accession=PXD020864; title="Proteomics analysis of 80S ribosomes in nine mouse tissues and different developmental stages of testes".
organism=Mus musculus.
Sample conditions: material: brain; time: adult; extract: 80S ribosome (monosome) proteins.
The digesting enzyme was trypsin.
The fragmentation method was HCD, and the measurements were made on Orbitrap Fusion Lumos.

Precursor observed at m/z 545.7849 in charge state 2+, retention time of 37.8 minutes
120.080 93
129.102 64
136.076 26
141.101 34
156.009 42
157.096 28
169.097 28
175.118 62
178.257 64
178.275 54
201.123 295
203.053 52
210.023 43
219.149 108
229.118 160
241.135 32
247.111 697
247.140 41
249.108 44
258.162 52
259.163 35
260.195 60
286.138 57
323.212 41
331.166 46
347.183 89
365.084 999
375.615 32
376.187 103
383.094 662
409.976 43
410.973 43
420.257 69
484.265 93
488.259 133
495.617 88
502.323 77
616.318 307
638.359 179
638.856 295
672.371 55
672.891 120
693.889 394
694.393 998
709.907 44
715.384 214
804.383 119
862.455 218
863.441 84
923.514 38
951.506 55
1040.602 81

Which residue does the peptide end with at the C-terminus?
Arginine, symbol R.

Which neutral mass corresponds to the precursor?
By the relation M = (m/z − 1.00728) × 2, M is 1089.555 Da.

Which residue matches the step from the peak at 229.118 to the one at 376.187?
The interval measures 147.069 and matches phenylalanine (F), residue mass 147.068.

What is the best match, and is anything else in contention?
DIFVQAQNR, 99%

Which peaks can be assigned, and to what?
  120.080 immonium F
  175.118 y1
  201.123 a2
  229.118 b2
  376.187 b3
  488.259 y4
  616.318 y5
  715.384 y6
  862.455 y7

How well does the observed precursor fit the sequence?
By calculation the m/z is 545.7856, which means an error of -1.3 ppm.

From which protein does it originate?
Protein FAM234B (Fam234b, Q8BYI8), residues 345 to 353.